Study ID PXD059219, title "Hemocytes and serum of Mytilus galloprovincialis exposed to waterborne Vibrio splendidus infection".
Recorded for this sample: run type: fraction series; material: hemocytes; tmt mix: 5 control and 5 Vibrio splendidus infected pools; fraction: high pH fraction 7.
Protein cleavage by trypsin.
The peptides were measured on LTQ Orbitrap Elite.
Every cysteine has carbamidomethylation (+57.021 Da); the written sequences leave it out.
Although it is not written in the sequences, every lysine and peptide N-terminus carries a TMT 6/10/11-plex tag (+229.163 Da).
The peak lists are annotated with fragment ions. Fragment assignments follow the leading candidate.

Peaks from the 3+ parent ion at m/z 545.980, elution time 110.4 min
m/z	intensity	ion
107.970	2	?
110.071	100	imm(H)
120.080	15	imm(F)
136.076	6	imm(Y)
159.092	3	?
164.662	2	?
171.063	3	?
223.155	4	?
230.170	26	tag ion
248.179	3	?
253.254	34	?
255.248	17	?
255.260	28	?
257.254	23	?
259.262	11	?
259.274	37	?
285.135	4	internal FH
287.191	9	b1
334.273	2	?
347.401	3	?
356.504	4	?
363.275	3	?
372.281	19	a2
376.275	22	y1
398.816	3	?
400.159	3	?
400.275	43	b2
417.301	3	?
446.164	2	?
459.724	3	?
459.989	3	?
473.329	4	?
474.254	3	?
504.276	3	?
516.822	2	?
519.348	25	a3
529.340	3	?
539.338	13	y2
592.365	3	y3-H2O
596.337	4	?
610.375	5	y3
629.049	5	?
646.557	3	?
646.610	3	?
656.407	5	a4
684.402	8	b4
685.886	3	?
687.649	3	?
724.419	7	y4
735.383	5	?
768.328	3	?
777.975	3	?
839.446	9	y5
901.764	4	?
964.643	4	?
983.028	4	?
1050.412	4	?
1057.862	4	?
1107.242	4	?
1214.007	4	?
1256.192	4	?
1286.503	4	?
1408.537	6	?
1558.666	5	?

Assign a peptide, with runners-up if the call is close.
GLFHLDNAYK
ID confidence: 0.99

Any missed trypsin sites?
The peptide contains none.

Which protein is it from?
Putative selenate reductase molybdopterin-binding subunit (MGAL_10B083158, A0A8B6D0K8), residues 235 to 244 (not unique: other genes encoding it, 1).

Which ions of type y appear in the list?
y1, y2, y3, y4 and y5.

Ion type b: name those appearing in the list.
b1, b2 and b4.